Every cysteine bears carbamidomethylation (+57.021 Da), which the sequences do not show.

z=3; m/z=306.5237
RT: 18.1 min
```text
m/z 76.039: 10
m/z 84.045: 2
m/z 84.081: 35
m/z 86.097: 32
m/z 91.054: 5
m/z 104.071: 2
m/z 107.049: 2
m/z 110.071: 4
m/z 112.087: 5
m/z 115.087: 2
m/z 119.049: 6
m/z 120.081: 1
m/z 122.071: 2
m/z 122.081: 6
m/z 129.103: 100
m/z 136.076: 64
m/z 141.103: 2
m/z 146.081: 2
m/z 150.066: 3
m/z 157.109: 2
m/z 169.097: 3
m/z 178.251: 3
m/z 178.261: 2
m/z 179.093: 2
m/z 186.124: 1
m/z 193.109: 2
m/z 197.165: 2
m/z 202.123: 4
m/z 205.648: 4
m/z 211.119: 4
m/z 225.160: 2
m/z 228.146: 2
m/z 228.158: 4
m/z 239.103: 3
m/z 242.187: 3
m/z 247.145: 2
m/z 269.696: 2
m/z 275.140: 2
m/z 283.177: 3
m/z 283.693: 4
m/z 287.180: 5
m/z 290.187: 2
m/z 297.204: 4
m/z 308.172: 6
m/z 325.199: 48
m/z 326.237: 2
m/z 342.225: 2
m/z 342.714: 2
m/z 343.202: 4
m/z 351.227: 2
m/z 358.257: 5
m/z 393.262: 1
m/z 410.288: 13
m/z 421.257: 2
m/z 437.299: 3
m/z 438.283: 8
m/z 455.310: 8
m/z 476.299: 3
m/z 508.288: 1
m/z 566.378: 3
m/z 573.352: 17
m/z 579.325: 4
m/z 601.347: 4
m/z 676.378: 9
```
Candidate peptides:
1. LKPARIYG, probability 0.95
Mods: none | Error: -0.2 ppm | Matched intensity: 47% | Species: Homo sapiens | Measured neutral mass: 916.549 Da
Fragment assignments: y1 76.039, Imm-K-NH3 84.081, Imm-L/I 86.097, Imm-R-NH3 112.087, Imm-Y 136.076, b2-NH3 225.160, y2 239.103, b2 242.187, b5²⁺ 283.693, int. PAR 325.199, int. PARI 438.283, y4 508.288, b5 566.378, y5 579.325, int. PARIY 601.347, y6 676.378

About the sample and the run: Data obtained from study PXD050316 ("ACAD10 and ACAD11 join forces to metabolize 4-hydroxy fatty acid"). Biological source: Homo sapiens. Sample conditions: material: cell lysate affinity pull-down; extract: anti-HA pull-down. Proteins were proteolysed with Glu-C. For these measurements the instrument was Orbitrap Fusion Lumos and fragmentation was done by HCD.